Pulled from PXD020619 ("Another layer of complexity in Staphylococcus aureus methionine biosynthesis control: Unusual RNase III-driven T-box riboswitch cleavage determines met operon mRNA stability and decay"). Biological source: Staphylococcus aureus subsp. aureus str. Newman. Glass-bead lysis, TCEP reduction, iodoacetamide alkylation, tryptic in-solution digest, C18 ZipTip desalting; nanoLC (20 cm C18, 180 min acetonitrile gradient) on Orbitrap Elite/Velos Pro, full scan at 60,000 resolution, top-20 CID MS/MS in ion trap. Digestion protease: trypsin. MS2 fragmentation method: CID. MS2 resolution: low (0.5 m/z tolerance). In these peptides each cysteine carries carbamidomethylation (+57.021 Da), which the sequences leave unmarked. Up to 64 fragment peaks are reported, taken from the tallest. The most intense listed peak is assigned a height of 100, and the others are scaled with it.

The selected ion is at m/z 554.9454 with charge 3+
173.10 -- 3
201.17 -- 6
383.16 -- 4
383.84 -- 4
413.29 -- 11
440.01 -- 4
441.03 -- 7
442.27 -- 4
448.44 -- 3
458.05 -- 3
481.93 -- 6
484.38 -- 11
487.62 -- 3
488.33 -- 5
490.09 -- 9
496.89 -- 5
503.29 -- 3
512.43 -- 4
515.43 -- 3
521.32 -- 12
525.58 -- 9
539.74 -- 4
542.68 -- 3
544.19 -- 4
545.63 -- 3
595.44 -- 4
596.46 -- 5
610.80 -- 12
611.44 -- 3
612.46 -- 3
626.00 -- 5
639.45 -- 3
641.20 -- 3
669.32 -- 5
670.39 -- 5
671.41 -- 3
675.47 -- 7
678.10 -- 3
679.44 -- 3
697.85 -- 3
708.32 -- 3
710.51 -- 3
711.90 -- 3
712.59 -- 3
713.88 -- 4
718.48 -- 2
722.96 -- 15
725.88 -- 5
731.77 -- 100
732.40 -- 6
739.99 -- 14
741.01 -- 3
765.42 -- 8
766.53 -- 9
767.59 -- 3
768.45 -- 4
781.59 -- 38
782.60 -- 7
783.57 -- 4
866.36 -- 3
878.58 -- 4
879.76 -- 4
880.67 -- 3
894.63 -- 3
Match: TVPSFFGGSADLAGSNK(+8)
Posterior probability: 99%
Not ruled out: none
Mods: a heavy SILAC label on K17
Molecular formula: C67[13C]6H111N17[15N]2O25
Error: +0.2 ppm
Explained intensity: 46%
Measured neutral mass: 1661.814 Da
Labelled peaks:
173.10 -- 3 [n/a]
201.17 -- 6 [b2]
383.16 -- 4 [n/a]
383.84 -- 4 [n/a]
413.29 -- 11 [y4]
440.01 -- 4 [n/a]
441.03 -- 7 [n/a]
442.27 -- 4 [n/a]
448.44 -- 3 [n/a]
458.05 -- 3 [n/a]
481.93 -- 6 [n/a]
484.38 -- 11 [y5]
487.62 -- 3 [n/a]
488.33 -- 5 [n/a]
490.09 -- 9 [n/a]
496.89 -- 5 [n/a]
503.29 -- 3 [n/a]
512.43 -- 4 [n/a]
515.43 -- 3 [n/a]
521.32 -- 12 [n/a]
525.58 -- 9 [n/a]
539.74 -- 4 [n/a]
542.68 -- 3 [n/a]
544.19 -- 4 [n/a]
545.63 -- 3 [n/a]
595.44 -- 4 [n/a]
596.46 -- 5 [n/a]
610.80 -- 12 [n/a]
611.44 -- 3 [n/a]
612.46 -- 3 [n/a]
626.00 -- 5 [n/a]
639.45 -- 3 [n/a]
641.20 -- 3 [n/a]
669.32 -- 5 [n/a]
670.39 -- 5 [n/a]
671.41 -- 3 [n/a]
675.47 -- 7 [n/a]
678.10 -- 3 [n/a]
679.44 -- 3 [b6]
697.85 -- 3 [n/a]
708.32 -- 3 [n/a]
710.51 -- 3 [n/a]
711.90 -- 3 [n/a]
712.59 -- 3 [n/a]
713.88 -- 4 [n/a]
718.48 -- 2 [n/a]
722.96 -- 15 [y15-18^2]
725.88 -- 5 [n/a]
731.77 -- 100 [y15^2]
732.40 -- 6 [n/a]
739.99 -- 14 [n/a]
741.01 -- 3 [n/a]
765.42 -- 8 [y8-18 or a8]
766.53 -- 9 [y8-17]
767.59 -- 3 [y8-17+i]
768.45 -- 4 [n/a]
781.59 -- 38 [y16^2]
782.60 -- 7 [n/a]
783.57 -- 4 [n/a]
866.36 -- 3 [n/a]
878.58 -- 4 [n/a]
879.76 -- 4 [n/a]
880.67 -- 3 [n/a]
894.63 -- 3 [n/a]